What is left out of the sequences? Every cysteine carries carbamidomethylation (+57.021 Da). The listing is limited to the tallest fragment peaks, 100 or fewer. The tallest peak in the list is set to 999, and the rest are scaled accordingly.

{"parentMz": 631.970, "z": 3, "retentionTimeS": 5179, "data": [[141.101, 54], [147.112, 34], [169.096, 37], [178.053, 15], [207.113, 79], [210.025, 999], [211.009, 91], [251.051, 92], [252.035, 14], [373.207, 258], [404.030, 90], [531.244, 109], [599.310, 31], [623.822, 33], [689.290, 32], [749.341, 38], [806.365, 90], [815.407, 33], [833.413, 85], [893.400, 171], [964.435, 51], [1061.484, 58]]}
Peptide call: SFKPNTGTPASGGGFDPEK (prob. 0.90)
Modifications: none; Formula: C83H124N22O29; Monoisotopic mass: 1892.8905 Da; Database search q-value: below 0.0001; Species: Pseudomonas putida
Labelled peaks:
373.207 y3
893.400 y9
531.244 y11^2
806.365 y8
833.413 b8
207.113 a2
1061.484 y11
141.101 internal PA-CO
964.435 y10
749.341 y7
169.096 internal PA
147.112 y1
815.407 b8-H2O

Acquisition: The sample was obtained from Pseudomonas putida KT2440. Experimental condition: strain: PaW85 (KT2440 isogenic); material: whole cells; genotype: wild type; medium: M9 glucose + casamino acids; time: mid-log phase. Protease used: trypsin. These spectra were measured on LTQ Orbitrap XL.